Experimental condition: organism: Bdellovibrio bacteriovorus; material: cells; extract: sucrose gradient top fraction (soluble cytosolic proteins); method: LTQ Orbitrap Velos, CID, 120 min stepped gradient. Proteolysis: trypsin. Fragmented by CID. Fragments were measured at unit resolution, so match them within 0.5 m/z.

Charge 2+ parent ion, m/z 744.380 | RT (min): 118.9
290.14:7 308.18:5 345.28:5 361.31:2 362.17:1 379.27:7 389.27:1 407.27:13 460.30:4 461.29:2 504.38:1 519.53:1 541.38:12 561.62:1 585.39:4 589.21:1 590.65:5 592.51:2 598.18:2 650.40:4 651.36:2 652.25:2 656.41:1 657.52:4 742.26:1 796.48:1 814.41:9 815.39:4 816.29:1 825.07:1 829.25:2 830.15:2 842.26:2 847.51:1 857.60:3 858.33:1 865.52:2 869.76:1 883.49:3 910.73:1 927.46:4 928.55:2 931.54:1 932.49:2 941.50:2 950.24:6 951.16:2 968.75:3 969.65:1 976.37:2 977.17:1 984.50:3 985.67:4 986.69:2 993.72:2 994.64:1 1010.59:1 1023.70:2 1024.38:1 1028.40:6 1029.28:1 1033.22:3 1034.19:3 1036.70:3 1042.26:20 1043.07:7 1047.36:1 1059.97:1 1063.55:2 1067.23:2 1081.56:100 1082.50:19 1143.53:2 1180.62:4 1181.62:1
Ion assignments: [(345.28, "y3 +PTK"), (460.30, "y4 +D"), (883.49, "y7 +FIY"), (984.50, "y8 +T"), (1081.56, "y9 +P"), (541.38, "y9 2+"), (1180.62, "y10 +V"), (308.18, "b3 +GSY"), (407.27, "b4 +V"), (1028.40, "b9"), (1143.53, "b10 +D"), (1063.55, "y9-H2O"), (290.14, "b3-H2O"), (379.27, "a4"), (1029.28, "b9 iso1"), (1082.50, "y9 iso1"), (1181.62, "y10 iso1")]
Proposed sequence: GSYVPTFIYDPTK - 99%
Mods: none; Chemical formula: C71H102N14O21; Calculated monoisotopic mass: 1486.7344 Da; Matched intensity: 56%; From protein: Uncharacterized protein (Bd2483, Q6MKC1); Species: Bdellovibrio bacteriovorus; Precursor neutral mass: 1486.745 Da; Order taken from the database: G1-Y3, F7-Y9, P11-K13